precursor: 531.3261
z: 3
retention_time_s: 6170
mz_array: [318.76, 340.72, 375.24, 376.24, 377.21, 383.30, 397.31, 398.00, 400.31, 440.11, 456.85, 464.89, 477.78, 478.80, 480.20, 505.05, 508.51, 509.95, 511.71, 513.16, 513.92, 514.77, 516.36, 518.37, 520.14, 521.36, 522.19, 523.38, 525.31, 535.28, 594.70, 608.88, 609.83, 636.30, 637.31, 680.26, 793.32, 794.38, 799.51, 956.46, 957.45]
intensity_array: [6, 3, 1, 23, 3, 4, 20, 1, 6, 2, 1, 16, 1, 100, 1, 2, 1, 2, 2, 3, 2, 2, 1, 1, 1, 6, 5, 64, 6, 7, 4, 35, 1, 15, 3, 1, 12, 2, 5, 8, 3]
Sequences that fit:
#1 [TMT6plex]-HLEALYLFK[TMT6plex] (prob. 0.99)
Mods: a TMT 6/10/11-plex tag on the N-terminus and a TMT 6/10/11-plex tag on K9
Calculated monoisotopic mass: 1590.9539 Da
Precursor mass error: +1.6 ppm
Share of listed intensity explained: 84%
Protein's organism: Mus musculus
Annotated peaks:
318.76  y(3)^2
340.72  b(4)^2
376.24  y(1)
377.21  y(1) isotope
397.31  b(5)^2
400.31  y(4)^2
478.80  b(6)^2
523.38  y(2)
525.31  parent-18^3
535.28  b(7)^2
608.88  b(8)^2
636.30  y(3)
637.31  y(3) isotope
793.32  b(5)
794.38  b(5) isotope
799.51  y(4)
956.46  b(6)
957.45  b(6) isotope

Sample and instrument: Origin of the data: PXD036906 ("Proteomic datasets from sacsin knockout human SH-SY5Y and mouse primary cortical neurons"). The sample originates from Mus musculus. For digestion, trypsin was used. Fragmentation type: CID. Fragment masses are of low resolution, good to about 0.5 m/z.